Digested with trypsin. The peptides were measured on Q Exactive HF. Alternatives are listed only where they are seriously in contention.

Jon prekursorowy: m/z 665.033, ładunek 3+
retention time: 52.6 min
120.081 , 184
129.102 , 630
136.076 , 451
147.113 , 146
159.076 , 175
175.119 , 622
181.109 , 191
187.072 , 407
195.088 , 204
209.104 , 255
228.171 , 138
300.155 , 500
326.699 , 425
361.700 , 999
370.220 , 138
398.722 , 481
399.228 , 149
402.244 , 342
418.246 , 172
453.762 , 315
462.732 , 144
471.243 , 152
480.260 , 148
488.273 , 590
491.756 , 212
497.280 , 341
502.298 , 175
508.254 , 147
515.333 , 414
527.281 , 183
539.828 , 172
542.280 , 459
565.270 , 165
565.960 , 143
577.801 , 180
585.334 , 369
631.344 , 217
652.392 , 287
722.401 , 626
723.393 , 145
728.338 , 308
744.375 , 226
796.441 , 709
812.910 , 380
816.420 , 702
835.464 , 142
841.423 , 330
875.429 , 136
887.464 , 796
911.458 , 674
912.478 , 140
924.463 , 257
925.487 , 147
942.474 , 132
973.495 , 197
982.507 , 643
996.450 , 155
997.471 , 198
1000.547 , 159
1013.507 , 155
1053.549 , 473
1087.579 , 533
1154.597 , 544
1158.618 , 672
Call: KGNTALHIASLAGQEDIVR (confidence 99%)
Modified residues: none
Cleavages seen: 10 of 18
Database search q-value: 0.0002
Observed mass: 1992.077 Da
Labelled peaks:
120.081 , 184 (none)
129.102 , 630 (none)
136.076 , 451 (none)
147.113 , 146 (none)
159.076 , 175 (none)
175.119 , 622 (y1)
181.109 , 191 (none)
187.072 , 407 (none)
195.088 , 204 (none)
209.104 , 255 (none)
228.171 , 138 (none)
300.155 , 500 (none)
326.699 , 425 (none)
361.700 , 999 (b7 2+)
370.220 , 138 (none)
398.722 , 481 (none)
399.228 , 149 (none)
402.244 , 342 (none)
418.246 , 172 (b8 2+)
453.762 , 315 (b9 2+)
462.732 , 144 (none)
471.243 , 152 (none)
480.260 , 148 (none)
488.273 , 590 (b10-H2O 2+)
491.756 , 212 (none)
497.280 , 341 (b10 2+)
502.298 , 175 (y4)
508.254 , 147 (none)
515.333 , 414 (none)
527.281 , 183 (none)
539.828 , 172 (none)
542.280 , 459 (none)
565.270 , 165 (none)
565.960 , 143 (none)
577.801 , 180 (none)
585.334 , 369 (b6)
631.344 , 217 (y5)
652.392 , 287 (none)
722.401 , 626 (b7)
723.393 , 145 (none)
728.338 , 308 (none)
744.375 , 226 (none)
796.441 , 709 (none)
812.910 , 380 (none)
816.420 , 702 (y7)
835.464 , 142 (none)
841.423 , 330 (none)
875.429 , 136 (none)
887.464 , 796 (y8)
911.458 , 674 (none)
912.478 , 140 (none)
924.463 , 257 (none)
925.487 , 147 (none)
942.474 , 132 (none)
973.495 , 197 (none)
982.507 , 643 (none)
996.450 , 155 (none)
997.471 , 198 (none)
1000.547 , 159 (y9)
1013.507 , 155 (none)
1053.549 , 473 (none)
1087.579 , 533 (y10)
1154.597 , 544 (none)
1158.618 , 672 (y11)